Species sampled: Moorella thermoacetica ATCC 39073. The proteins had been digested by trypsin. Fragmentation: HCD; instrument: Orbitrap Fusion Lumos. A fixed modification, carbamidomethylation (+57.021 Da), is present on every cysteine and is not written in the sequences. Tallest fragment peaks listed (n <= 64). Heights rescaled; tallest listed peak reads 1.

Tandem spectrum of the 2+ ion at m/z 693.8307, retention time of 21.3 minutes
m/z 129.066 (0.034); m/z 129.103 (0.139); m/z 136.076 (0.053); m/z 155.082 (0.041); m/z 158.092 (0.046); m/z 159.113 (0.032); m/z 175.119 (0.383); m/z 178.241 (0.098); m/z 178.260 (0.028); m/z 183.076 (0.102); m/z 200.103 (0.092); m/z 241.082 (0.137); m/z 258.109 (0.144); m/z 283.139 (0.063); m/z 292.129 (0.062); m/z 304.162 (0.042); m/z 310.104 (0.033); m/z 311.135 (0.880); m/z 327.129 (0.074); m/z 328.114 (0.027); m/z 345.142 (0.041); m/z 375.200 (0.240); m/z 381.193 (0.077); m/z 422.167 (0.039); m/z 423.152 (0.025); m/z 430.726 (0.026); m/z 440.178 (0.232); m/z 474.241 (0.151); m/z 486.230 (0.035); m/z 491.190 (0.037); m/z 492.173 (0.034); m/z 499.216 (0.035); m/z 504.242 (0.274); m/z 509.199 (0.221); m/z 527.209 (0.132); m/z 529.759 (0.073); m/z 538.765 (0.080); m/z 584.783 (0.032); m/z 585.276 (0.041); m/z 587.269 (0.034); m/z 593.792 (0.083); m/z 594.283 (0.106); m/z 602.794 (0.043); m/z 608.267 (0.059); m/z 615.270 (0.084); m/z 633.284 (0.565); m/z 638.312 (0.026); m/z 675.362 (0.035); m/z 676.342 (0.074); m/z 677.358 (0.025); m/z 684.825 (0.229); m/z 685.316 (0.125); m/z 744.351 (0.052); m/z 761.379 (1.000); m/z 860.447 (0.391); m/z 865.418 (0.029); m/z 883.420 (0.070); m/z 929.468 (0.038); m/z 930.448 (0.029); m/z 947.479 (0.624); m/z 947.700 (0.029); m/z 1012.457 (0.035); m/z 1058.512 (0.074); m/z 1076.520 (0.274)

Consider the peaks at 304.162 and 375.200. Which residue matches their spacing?
The residue matching the gap of 71.038 is alanine (A), residue mass 71.037.

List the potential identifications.
(pyro)-QAQESVKEEAER, 0.99

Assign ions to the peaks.
y1+ 175.119, y2+ 304.162, y3+ 375.200, y4+ 504.242, y5+ 633.284, y6+ 761.379, y6++ 381.193, y7+ 860.447, y7++ 430.726, y8+ 947.479, y8++ 474.241, y9+ 1076.520, y9++ 538.765, y10++ 602.794, y11++ 638.312, b2+ 183.076, b3+ 311.135, b4+ 440.178, b5+ 527.209, b8+ 883.420, b9+ 1012.457, y1-NH3+ 158.092, y4-H2O+ 486.230, y5-H2O+ 615.270, y6-NH3+ 744.351, y8-H2O+ 929.468, y8-NH3+ 930.448, y9-H2O+ 1058.512, y9-H2O++ 529.759, y10-H2O++ 593.792, y10-NH3++ 594.283, b4-H2O+ 422.167, b4-NH3+ 423.152, b5-H2O+ 509.199, b6-H2O+ 608.267, a2+ 155.082, a3+ 283.139, a5+ 499.216, precursor-H2O++ 684.825, precursor-NH3++ 685.316, AQ internal 200.103, QE internal 258.109, QES-H2O internal 327.129, QES internal 345.142

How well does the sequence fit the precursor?
m/z calculated: 693.8284. Resulting error: +3.3 ppm.

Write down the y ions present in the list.
y1, y2, y3, y4, y5, y6, y7, y8, y9, y10 and y11.